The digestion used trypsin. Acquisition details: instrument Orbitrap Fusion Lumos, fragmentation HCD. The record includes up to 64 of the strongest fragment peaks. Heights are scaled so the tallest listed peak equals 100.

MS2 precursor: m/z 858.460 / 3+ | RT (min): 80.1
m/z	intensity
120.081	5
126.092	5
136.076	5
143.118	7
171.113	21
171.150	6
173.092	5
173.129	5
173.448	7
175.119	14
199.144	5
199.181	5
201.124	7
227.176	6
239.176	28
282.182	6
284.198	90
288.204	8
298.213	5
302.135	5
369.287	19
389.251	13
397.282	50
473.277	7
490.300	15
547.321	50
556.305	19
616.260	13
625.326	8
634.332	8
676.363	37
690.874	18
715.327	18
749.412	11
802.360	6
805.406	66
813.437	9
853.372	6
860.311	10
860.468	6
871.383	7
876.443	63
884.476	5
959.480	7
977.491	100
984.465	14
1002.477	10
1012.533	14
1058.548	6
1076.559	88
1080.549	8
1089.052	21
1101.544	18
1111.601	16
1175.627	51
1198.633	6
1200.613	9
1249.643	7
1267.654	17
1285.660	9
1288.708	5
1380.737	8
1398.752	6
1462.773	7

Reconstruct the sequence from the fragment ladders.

Neutral precursor mass: 2572.358 Da, from m/z 858.460 at charge 3+.

y ions read from the C-terminal end; the starting point is water plus a proton (19.018):
y1 175.119: +156.101 = R
y2 288.204: +113.085 = L/I
y3 389.251: +101.047 = T
y4 490.300: +101.049 = T
y5 547.321: +57.021 = G
y6 676.363: +129.042 = E
y7 805.406: +129.043 = E
y8 876.443: +71.037 = A
y9 977.491: +101.048 = T
y10 1076.559: +99.068 = V
y11 1175.627: +99.068 = V
y12 1288.708: +113.081 = L/I
y14 1462.773: +174.065 = possibly S + S
Last y ion to MH+: 1110.59 = an open gap

b ladder, read from the N-terminal end, beginning with a proton (1.007):
b2 171.113: +170.106 = a gap, perhaps A + V, or G + L/I
b3 284.198: +113.085 = L/I
b4 397.282: +113.084 = L/I
b 813.437: +416.155 = an open gap
b 884.476: +71.039 = A
b 1012.533: +128.057 = Q
b 1111.601: +99.068 = V
b 1198.633: +87.032 = S
b 1285.660: +87.027 = S
b 1398.752: +113.092 = L/I

That gives (170.106 Da)LL(416.155 Da)AQVSSLVVTAEEGTTLR; these steps do not settle the rest. Leu and Ile weigh the same, so both are written L.

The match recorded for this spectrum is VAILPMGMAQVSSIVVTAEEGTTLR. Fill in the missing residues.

170.106: VA, 170.106 by calculation
416.155: PMGM, 416.155 by calculation
Its calculated mass is 2572.360 Da, and the precursor gives 2572.358.

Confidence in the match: very high, 99%
Assigned peaks: y9 at 977.491; b3 at 284.198; y10 at 1076.559; y7 at 805.406; y8 at 876.443; y11 at 1175.627; b4 at 397.282; y5 at 547.321; y6 at 676.363; y21++ at 1089.052; b2 at 171.113; a4 at 369.287; b13-H2O at 1267.654; b11 at 1111.601; y4 at 490.300; b10 at 1012.533; y1 at 175.119; int PMGMAQ at 616.260; y3 at 389.251; b13 at 1285.660; b8 at 813.437; y21-NH3++ at 1080.549; y2 at 288.204; b14-H2O at 1380.737; a2 at 143.118; int SI at 201.124; y14 at 1462.773; y4-NH3 at 473.277; y9-H2O at 959.480; int VV-CO at 171.150; b12 at 1198.633; y10-H2O at 1058.548; int IL at 227.176; b14 at 1398.752; int TA at 173.092; int TAE at 302.135; int AIL at 298.213; b9 at 884.476; int SI-CO at 173.129; int VV at 199.144; y12 at 1288.708; int IL-CO at 199.181